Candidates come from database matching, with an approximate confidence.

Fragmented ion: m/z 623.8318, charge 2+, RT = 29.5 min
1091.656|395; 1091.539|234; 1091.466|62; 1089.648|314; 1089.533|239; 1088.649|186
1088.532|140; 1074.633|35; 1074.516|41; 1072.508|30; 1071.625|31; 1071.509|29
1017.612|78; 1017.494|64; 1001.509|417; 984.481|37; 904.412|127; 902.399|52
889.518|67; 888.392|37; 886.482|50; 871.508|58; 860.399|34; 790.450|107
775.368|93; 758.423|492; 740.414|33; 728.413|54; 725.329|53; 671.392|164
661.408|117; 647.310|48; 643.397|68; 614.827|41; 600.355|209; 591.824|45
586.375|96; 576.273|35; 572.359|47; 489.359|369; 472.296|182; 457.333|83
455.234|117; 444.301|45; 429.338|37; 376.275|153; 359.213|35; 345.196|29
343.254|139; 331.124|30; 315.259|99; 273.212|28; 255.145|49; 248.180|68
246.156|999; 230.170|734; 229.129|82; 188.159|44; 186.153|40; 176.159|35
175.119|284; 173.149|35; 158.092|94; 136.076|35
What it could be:
#1 (tmt)-LEQASQDAR (high)
Mods: a TMT 6/10/11-plex tag on the N-terminus
Calculated monoisotopic mass: 1245.6516 Da
Precursor error: -2.1 ppm
Backbone bonds with an ion: 8 of 8
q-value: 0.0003
Protein: Zinc finger protein swm (swm, Q9VIV2)
Protein positions: 140-148
Neutral mass: 1245.649 Da
Peak assignments: 158.092 y1-NH3; 175.119 y1; 229.129 y2-NH3; 230.170 tag ion; 246.156 y2; 315.259 a1; 331.124 SQD internal; 343.254 b1; 444.301 a2; 472.296 b2; 572.359 a3; 576.273 y5; 600.355 b3; 614.827 prec-H2O++; 643.397 a4; 647.310 y6; 671.392 b4; 740.414 b5-H2O; 758.423 b5; 775.368 y7; 886.482 b6; 904.412 y8; 984.481 b7-NH3; 1001.509 b7

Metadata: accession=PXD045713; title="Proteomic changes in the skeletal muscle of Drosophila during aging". The sample comes from Drosophila melanogaster. Recorded for this sample: run type: fraction series; strain: w1118; material: thorax (skeletal muscle), male; mixed conditions: age 1 week and 8 weeks; fraction: 4. The digest was prepared with trypsin. Tandem mass spectra were obtained on Orbitrap Fusion by means of HCD fragmentation.